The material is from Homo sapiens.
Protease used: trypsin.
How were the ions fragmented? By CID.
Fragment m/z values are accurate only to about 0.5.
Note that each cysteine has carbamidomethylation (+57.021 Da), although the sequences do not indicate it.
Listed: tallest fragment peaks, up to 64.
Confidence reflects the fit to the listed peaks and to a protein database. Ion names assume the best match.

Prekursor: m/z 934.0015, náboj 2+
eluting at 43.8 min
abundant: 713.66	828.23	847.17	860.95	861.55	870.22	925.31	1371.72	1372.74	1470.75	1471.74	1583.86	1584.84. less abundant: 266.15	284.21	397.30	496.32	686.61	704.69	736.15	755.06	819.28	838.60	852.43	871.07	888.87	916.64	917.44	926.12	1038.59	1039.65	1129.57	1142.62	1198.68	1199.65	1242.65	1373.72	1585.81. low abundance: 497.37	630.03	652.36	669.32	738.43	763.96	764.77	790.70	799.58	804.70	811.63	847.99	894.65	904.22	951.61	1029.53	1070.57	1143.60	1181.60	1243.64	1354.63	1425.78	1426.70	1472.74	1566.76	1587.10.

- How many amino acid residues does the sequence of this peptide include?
  A total of 17 residues.

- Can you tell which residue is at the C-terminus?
  Lysine, K.

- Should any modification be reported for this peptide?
  Negative.

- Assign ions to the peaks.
  y2-H2O 266.15 | y2 284.21 | y3 397.30 | y4 496.32 | y4 13C 497.37 | b7-NH3 652.36 | b7 669.32 | b13++ 686.61 | y12-H2O++ 704.69 | y12++ 713.66 | b14++ 736.15 | y6 738.43 | y14++ 799.58 | y15++ 828.23 | b16++ 860.95 | y7 894.65 | b9 916.64 | b9 13C 917.44 | precursor-H2O++ 925.31 | y8 951.61 | y9 1038.59 | y9 13C 1039.65 | b11 1129.57 | y10-NH3 1181.60 | y10 1198.68 | y10 13C 1199.65 | b12 1242.65 | b12 13C 1243.64 | b13-NH3 1354.63 | b13 1371.72 | b13 13C 1372.74 | y12 1425.78 | y12 13C 1426.70 | b14 1470.75 | b14 13C 1471.74 | b15-NH3 1566.76 | b15 1583.86

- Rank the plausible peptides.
  LVGGDNLCSGRLEVLHK, 99%

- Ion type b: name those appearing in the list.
  b7, b9, b11, b12, b13, b14, b15 and b16.